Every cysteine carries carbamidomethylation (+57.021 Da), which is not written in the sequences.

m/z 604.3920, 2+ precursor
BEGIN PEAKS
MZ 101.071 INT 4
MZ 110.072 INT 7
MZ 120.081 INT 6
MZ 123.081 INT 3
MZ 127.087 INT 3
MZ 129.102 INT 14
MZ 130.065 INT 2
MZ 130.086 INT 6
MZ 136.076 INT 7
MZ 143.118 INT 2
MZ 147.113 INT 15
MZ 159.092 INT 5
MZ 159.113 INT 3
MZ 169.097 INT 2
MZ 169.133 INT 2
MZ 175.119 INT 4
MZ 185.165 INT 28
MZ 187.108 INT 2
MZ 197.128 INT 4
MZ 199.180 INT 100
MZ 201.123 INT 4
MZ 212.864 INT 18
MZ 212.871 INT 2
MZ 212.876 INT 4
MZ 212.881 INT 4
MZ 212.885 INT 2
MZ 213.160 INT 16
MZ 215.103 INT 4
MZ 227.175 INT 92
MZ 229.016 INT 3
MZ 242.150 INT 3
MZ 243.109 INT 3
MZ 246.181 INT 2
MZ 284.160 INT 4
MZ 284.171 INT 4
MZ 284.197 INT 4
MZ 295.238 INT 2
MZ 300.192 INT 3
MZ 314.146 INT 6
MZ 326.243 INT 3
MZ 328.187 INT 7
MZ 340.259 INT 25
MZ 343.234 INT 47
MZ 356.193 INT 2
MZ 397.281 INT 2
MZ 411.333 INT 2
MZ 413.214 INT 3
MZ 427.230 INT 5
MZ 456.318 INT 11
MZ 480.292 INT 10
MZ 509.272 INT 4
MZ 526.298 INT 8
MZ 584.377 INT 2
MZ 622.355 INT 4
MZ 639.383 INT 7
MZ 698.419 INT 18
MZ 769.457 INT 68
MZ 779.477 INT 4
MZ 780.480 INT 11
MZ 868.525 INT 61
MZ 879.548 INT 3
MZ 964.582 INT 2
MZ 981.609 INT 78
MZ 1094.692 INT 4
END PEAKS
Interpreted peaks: 147.113: y1 +K, 246.181: y2 +V, 343.234: y3 +P, 456.318: y4 +L, 584.377: y5 +Q, 698.419: y6 +N, 769.457: y7 +A, 868.525: y8 +V, 981.609: y9 +I, 1094.692: y10 +I, 227.175: b2 +II, 340.259: b3 +I, 129.102: y1-18, 130.086: y1-17, 964.582: y9-17, 199.180: a2, 169.133: internal-PV-28, 185.165: internal-IV-28, 197.128: internal-PV, 213.160: internal-IV, 242.150: internal-QL, 243.109: internal-NQ, 284.197: internal-IVA, 314.146: internal-ANQ, 326.243: internal-IIV, 356.193: internal-NQL, 397.281: internal-IIVA, 413.214: internal-VANQ, 427.230: internal-ANQL, 101.071: immonium Q
Sequences that fit:
  IIIVANQLPVK | very strong, 99%
Mods: none; Calculated mass: 1206.7700 Da; Matched intensity: 80%; Bond coverage: 10 of 10; Neutral mass: 1206.769 Da; Order not fixed by the main ion series: none

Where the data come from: Derived from Nicotiana benthamiana. The sample: material: leaf; extract: streptavidin-enriched biotinylated proteins; treatment: biotin labelling; method: Q Exactive HF, top7; pooled peak list. Digest: trypsin. Multiply charged fragments may be listed at their singly charged m/z, since the data were charge-deconvoluted.